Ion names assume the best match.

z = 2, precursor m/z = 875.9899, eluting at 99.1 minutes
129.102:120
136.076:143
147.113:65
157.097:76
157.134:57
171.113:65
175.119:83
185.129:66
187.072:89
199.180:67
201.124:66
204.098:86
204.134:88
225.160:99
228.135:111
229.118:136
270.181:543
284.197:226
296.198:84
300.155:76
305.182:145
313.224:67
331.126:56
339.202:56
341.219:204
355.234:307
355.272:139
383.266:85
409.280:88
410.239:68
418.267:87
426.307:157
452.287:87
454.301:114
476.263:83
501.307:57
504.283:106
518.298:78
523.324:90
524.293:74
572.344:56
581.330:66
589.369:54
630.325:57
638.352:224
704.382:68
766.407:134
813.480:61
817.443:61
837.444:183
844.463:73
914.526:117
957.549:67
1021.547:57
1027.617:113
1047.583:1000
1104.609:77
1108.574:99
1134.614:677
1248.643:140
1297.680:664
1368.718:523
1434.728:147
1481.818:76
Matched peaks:
y10 1047.58
y11 1134.61
y12 1297.68
b3 270.18
y13 1368.72
int GLLA 355.23
int GLL 284.20
y6 638.35
y8 837.44
a5 426.31
y3 305.18
imm(Y) 136.08
a4 355.27
y7 766.41
a2 129.10
b9 914.53
b5 454.30
y2 204.13
y4 418.27
b4 383.27
b2 157.10
y10^2+ 524.29
int PLAQ 410.24
int LA 185.13
y5 581.33
int GL 171.11
y1 147.11
y16-18^2+ 817.44
int LA-28 157.13
int PLAQGY 630.33
Proposed sequence: VGLLAYSPLAQGYLTGK (prob. 99%)
Mods: none
Formula: C82H131N19O23
Theoretical neutral mass: 1749.9665 Da
Precursor mass error: -0.7 ppm
Matched intensity: 68%
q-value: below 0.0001
Observed mass: 1749.965 Da
Residues the ladder does not order: V1-G2, P8-L9

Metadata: This one is from Methylocystis hydrogenophila. Cell pellets lysed by sonication in 2% sodium deoxycholate with TCEP at 95 °C, alkylated with iodoacetamide, digested with LysC and trypsin, SDC removed with TFA, C18 desalted; label-free LC-MS/MS on Q Exactive. Experimental condition: strain: SC2; material: cells. Digestion was done with trypsin. Measurements were performed with Q Exactive as the instrument.